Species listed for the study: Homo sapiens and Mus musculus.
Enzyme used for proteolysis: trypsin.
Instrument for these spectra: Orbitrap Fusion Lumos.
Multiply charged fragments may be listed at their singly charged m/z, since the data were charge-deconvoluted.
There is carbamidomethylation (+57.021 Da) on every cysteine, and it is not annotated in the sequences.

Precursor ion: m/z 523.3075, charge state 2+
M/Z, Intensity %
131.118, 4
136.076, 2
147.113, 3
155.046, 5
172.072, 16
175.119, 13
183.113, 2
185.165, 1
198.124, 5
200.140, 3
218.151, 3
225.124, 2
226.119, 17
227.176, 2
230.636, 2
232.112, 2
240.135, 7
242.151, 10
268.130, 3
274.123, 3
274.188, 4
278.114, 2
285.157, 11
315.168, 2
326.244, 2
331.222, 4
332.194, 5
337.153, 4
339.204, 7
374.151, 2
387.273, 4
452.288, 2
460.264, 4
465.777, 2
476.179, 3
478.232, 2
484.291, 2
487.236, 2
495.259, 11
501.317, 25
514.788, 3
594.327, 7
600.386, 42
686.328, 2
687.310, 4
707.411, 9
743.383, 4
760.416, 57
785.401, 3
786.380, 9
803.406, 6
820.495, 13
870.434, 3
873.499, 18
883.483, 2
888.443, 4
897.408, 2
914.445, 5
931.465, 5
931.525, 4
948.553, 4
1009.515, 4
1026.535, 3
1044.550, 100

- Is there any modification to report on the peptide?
  Nope.

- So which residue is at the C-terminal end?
  Lysine [K].

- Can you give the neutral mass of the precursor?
  1044.600 Da, i.e. (m/z − 1.00728) × 2.

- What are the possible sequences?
  1) PQLLVYNAK: 99%

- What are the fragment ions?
  147.113 [y1], 218.151 [y2], 332.194 [y3], 495.259 [y4], 594.327 [y5], 707.411 [y6], 820.495 [y7], 948.553 [y8], 226.119 [b2], 339.204 [b3], 452.288 [b4], 200.140 [y2-H2O], 315.168 [y3-NH3], 478.232 [y4-NH3], 931.525 [y8-NH3], 198.124 [a2], 136.076 [imm(Y)]

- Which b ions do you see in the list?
  b2, b3 and b4.